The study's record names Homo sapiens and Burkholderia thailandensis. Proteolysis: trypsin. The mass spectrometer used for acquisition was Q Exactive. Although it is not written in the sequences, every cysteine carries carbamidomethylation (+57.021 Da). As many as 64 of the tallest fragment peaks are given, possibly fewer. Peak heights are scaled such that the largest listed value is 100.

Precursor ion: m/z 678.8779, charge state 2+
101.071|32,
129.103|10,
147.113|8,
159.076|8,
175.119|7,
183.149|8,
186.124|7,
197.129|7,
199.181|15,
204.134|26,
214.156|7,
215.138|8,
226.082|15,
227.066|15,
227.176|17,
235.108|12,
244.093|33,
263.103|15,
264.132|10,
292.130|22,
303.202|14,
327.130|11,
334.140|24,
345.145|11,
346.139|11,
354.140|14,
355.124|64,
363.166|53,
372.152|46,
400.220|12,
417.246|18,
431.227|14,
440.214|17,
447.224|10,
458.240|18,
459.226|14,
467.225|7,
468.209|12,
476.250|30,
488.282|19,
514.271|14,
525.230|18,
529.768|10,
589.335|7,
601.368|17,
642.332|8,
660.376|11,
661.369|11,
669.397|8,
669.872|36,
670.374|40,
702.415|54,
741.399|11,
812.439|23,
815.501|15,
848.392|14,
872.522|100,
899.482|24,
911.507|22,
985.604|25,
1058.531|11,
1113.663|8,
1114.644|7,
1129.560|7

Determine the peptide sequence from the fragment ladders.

The precursor is at m/z 678.8779, its charge is 2+, and its neutral mass is 1355.741 Da.

Beginning at water plus a proton (19.018), read the y ions from the C-terminus:
y1 147.113: +128.095 = K
y2 204.134: +57.021 = G
y3 303.202: +99.068 = V
y4 417.246: +114.044 = N
y5 488.282: +71.036 = A
y6 601.368: +113.086 = L/I
y7 702.415: +101.047 = T
y8 815.501: +113.086 = L/I
y9 872.522: +57.021 = G
y10 985.604: +113.082 = L/I
y11 1113.663: +128.059 = Q
Delta (MH+ - last y): 243.09 = a gap that may be D + Q, or E + N, or G + W (this step gives no order)

Beginning at a proton (1.007), read the b ions from the N-terminus:
b2 244.093: +243.086 = a gap that may be D + Q, or E + N, or G + W (this step gives no order)
b3 372.152: +128.059 = Q

Result: (243.086 Da)QLGLTLANVGK, incomplete where a mass is shown. Each L may be isoleucine.

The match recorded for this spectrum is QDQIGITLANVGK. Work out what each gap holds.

243.086: QD, 243.086 by calculation
Calculated mass 1355.741 Da; observed 1355.741 Da.

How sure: firm, 99%
Ions assigned: a1+ 101.071; y1-H2O+ 129.103; y1+ 147.113; y2-H2O+ 186.124; internal IT-H2O 197.129; y2+ 204.134; internal IT 215.138; b2-H2O+ 226.082; b2-NH3+ 227.066; b2+ 244.093; y3+ 303.202; b3-H2O+ 354.140; b3-NH3+ 355.124; b3+ 372.152; y4-NH3+ 400.220; y4+ 417.246; b4-H2O+ 467.225; b4-NH3+ 468.209; y5+ 488.282; b5-NH3+ 525.230; y6+ 601.368; precursor-H2O++ 669.872; precursor-H2O++ isotope 670.374; y7+ 702.415; y8+ 815.501; y9+ 872.522; y10+ 985.604; y11+ 1113.663